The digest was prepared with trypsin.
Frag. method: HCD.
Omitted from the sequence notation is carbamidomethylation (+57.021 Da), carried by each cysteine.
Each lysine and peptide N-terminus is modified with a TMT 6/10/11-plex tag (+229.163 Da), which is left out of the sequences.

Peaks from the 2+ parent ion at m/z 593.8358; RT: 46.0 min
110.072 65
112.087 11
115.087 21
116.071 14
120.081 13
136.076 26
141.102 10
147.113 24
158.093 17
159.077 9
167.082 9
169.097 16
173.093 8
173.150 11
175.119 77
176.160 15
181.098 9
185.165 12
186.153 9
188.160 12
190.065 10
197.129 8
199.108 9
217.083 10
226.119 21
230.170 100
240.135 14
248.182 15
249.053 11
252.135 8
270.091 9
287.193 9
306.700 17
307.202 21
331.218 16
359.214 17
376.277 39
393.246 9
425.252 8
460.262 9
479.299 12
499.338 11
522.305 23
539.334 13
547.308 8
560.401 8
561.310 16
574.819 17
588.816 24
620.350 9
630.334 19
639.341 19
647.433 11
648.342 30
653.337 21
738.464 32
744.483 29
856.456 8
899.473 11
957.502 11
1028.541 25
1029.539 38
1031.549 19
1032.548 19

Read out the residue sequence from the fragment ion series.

A neutral mass of 1185.657 Da follows from the precursor at m/z 593.8358 with charge 2+.

Reading from the C-terminal end, the y series starts at water plus a proton (19.018):
y1 175.119: +156.101 = R
y? 539.334: +364.215 = residues left unassigned
y? 856.456: +317.122 = possibly M + W
Going from the last y ion to the whole peptide (MH+): 330.21 = T with the terminal +229.16

We read the b series from the N-terminus, starting from a proton (1.007):
b1 331.218: +330.211 = T with the terminal +229.16
b2 460.262: +129.044 = E
b3 561.310: +101.048 = T
b4 648.342: +87.032 = S
b? 899.473: +251.131 = residues left unassigned
End of the b ladder to MH+ - H2O: 269.18 = possibly L/I + R

Between the cleavages of b 899.473 and y 175.119, by the precursor mass: 113.08 = L/I

From these steps alone: TETS(251.131 Da)LR. Each L may be isoleucine.

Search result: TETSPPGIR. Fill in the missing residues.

The gap of 251.131 is PPG, calculated 251.127.
The whole peptide comes to 1185.656 Da, against 1185.657 measured.

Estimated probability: 0.99
Identified fragments: 112.087 = imm(R-17), 158.093 = y1-17, 175.119 = y1, 230.170 = cleaved tag, 252.135 = int PPG, 331.218 = b1, 425.252 = y4-17, 460.262 = b2, 522.305 = y5-17, 539.334 = y5, 561.310 = b3, 620.350 = a4, 630.334 = b4-18, 648.342 = b4, 856.456 = y8, 899.473 = b7